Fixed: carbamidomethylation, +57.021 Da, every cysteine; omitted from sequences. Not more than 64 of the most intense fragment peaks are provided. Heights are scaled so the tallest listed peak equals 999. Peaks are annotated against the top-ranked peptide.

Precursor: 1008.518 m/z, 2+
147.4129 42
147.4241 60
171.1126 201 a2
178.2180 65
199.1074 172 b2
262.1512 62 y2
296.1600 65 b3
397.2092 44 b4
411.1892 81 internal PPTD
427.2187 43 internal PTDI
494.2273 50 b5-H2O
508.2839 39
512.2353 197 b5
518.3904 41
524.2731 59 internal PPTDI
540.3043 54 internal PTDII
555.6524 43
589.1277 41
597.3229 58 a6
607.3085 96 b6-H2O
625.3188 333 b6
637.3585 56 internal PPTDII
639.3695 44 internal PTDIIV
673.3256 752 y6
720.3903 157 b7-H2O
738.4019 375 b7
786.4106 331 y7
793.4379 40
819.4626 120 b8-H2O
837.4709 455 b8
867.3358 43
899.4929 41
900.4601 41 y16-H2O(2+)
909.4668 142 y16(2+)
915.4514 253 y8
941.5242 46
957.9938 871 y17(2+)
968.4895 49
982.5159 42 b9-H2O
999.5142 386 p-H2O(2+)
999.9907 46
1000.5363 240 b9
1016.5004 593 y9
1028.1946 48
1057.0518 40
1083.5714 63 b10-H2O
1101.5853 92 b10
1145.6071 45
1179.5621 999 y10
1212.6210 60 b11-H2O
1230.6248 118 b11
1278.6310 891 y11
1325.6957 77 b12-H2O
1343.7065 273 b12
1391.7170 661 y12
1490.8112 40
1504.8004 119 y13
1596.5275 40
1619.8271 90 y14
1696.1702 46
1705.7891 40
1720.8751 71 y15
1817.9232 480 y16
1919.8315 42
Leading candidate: TPPTDIIVYTELPNAESR, confident, 99%
PTMs: none
Chemical formula: C89H142N22O31
Theoretical neutral mass: 2015.0211 Da
Explained intensity: 92%
Observed mass: 2015.021 Da

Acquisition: Sample conditions: run type: standard. The method of fragmentation was HCD. Origin: chemical peptide synthesis.